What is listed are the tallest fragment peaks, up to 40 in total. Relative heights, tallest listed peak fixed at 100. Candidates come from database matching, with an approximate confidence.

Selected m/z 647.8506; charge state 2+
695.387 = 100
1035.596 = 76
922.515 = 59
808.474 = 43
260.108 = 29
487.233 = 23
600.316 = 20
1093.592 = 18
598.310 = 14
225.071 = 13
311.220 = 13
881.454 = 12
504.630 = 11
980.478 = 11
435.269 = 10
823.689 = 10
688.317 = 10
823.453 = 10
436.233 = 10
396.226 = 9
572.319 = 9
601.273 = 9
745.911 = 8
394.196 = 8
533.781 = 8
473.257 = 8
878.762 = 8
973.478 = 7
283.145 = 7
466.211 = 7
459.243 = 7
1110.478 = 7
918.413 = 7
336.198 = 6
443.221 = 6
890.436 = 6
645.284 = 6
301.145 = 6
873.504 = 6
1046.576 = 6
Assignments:
  435.27 y3 +FLR
  695.39 y5 +PY
  808.47 y6 +L
  922.52 y7 +N
  1035.60 y8 +L
  598.31 y9^2+ +C[Carbamidomethyl]
  260.11 b2 +VC[Carbamidomethyl]
  487.23 b4 +LN
  600.32 b5 +L
  396.23 y6-NH3^2+
  572.32 a5
Leading candidate: VC[Carbamidomethyl]LNLPYFLR
How sure: almost certain, 99%
Mods: carbamidomethylation on C2; Elemental formula: C61H95N15O14S; Calculated monoisotopic mass: 1293.6904 Da; Bonds covered: 6 of 9; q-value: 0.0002; Protein match: E3 ubiquitin-protein ligase UBR4 (UBR4, Q5T4S7); Location: 259-268; Taxon: Homo sapiens; Stretches of unproven order: P6-Y7, F8-R10

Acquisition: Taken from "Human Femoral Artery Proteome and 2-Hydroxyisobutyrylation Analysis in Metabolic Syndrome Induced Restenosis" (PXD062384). This one is from Homo sapiens. The enzyme used for digestion was trypsin. The instrument used was timsTOF Pro. The software merged each recognised isotope cluster into one peak at charge 1.